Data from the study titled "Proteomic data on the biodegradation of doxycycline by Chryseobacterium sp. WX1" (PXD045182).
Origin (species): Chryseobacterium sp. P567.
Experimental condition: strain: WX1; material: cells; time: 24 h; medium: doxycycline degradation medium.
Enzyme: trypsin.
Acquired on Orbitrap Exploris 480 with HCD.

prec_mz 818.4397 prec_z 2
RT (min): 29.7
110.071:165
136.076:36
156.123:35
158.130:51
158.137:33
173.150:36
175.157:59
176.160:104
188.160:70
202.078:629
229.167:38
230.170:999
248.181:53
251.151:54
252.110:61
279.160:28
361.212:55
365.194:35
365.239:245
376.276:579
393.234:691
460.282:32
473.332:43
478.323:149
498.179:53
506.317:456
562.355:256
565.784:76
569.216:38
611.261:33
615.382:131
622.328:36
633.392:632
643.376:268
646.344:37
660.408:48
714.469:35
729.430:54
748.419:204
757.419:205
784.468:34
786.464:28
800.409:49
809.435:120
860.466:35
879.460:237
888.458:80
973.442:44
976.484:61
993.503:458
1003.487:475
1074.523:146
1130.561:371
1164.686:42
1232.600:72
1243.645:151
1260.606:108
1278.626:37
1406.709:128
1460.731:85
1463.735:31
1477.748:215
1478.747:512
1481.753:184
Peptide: [+229.1629]-YLHNMDAWK[+229.1629] (0.65); or [+229.1629]-YIHNMDAWK[+229.1629] (0.35)
Identified fragments, assuming the first: Imm-H = 110.071, Imm-Y = 136.076, whole tag = 230.170, internal-LH = 251.151, internal-HN = 252.110, internal-LHN = 365.194, a1 = 365.239, y1 = 376.276, b1 = 393.234, a2 = 478.323, internal-HNMD = 498.179, b2 = 506.317, y2 = 562.355, y7(2+) = 565.784, a3 = 615.382, y8(2+) = 622.328, y3 = 633.392, b3 = 643.376, y4 = 748.419, b4 = 757.419, precursor-H2O(2+) = 809.435, a5 = 860.466, y5 = 879.460, b5 = 888.458, y6-NH3 = 976.484, y6 = 993.503, b6 = 1003.487, b7 = 1074.523, y7 = 1130.561, a8 = 1232.600, y8 = 1243.645, b8 = 1260.606